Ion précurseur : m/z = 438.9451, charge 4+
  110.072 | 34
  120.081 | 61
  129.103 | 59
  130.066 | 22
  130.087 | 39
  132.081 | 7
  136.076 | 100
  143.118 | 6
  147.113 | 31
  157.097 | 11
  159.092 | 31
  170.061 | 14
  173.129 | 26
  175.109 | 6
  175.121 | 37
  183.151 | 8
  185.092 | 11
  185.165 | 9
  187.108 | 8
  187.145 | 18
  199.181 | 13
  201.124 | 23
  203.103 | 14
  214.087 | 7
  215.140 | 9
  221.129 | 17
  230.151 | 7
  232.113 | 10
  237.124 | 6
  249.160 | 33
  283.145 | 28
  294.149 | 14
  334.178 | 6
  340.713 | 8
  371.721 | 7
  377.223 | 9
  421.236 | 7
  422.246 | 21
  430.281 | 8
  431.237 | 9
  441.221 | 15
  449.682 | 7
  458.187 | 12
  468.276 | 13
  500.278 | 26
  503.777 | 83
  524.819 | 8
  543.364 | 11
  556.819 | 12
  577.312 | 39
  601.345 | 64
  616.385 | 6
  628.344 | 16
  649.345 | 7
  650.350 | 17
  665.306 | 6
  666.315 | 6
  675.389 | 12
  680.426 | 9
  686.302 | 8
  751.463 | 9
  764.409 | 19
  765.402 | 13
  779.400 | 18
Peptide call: NDGHYRGDPNWFM(+15.99)K
How sure: 90%
Next best: none in contention
Formula: C77H105N23O23S
Theoretical neutral mass: 1751.7474 Da
Precursor mass error: +2.2 ppm
Intensity explained: 34%
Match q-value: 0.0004
Species: Homo sapiens
Precursor neutral mass: 1751.751 Da
Order not fixed by the main ion series: N1-H4, Y5-D8, P9-W11
Matched peaks: {"Imm-H": 110.072, "Imm-F": 120.081, "y1-H2O+": 129.103, "y1-NH3+": 130.087, "Imm-Y": 136.076, "y1+": 147.113, "Imm-W": 159.092, "y2-CH4SO+": 230.151, "y2+": 294.149, "y3+": 441.221, "b8-NH3++": 449.682, "b8++": 458.187, "y10++": 665.306}
Apparently also in the isolation window: TTITM(+15.99)AHLLAAR (3+, m/z 438.91): y1+ 175.121, b2+ 203.103, y4+ 430.281, y5+ 543.364, y6+ 680.426, y7+ 751.463

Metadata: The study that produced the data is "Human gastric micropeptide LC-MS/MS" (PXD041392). Source species: Homo sapiens. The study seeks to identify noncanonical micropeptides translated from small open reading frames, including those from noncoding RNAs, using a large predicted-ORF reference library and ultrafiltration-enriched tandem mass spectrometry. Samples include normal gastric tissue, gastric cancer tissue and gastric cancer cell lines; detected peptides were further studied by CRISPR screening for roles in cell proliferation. Peptides were generated by digestion with trypsin. Mass spectrometer Orbitrap Fusion Lumos, fragmentation HCD.